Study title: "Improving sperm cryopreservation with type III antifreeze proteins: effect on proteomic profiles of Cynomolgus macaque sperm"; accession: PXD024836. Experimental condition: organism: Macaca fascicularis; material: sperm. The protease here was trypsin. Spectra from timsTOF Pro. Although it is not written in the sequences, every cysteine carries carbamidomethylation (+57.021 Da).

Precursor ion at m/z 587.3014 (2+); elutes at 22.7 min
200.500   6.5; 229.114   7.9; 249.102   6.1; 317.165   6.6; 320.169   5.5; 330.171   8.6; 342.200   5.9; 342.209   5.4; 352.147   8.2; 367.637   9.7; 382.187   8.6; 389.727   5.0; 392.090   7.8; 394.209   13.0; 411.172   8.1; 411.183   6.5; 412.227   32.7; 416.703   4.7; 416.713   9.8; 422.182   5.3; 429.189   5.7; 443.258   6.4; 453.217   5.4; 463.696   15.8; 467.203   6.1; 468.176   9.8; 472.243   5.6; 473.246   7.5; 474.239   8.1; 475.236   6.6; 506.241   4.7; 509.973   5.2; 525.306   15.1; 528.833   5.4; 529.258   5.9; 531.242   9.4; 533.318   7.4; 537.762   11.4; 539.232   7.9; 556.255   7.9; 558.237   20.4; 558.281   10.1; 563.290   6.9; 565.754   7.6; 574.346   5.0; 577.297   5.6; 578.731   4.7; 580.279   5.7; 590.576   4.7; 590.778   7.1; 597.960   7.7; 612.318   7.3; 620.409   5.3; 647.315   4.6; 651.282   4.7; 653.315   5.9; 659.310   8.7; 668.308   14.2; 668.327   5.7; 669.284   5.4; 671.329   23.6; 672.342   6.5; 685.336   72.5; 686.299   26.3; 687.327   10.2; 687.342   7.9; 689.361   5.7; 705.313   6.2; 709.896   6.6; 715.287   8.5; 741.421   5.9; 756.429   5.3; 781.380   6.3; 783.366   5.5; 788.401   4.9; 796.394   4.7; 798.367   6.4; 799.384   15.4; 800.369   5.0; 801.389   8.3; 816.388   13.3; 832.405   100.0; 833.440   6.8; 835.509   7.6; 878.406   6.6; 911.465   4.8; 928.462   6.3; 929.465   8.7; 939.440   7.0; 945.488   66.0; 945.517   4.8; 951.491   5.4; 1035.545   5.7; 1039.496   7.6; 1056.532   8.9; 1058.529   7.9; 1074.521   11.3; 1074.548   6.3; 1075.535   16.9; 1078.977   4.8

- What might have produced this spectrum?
  VELFCIHQK (firm, 99%)

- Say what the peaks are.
  412.23,y3
525.31,y4
685.34,y5
832.41,y6
416.71,y6++
945.49,y7
473.25,y7++
1074.55,y8
537.76,y8++
229.11,b2
342.20,b3
668.31,y5-NH3
928.46,y7-NH3
1056.53,y8-H2O
529.26,y8-NH3++
539.23,int. CIHQ

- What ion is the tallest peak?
  What appears at m/z 832.405 is y6, namely the last 6 residues (FCIHQK), charge 1+.

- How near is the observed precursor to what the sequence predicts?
  Error in ppm: -11.0 (calculated m/z 587.3079).

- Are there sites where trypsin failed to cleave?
  There are none.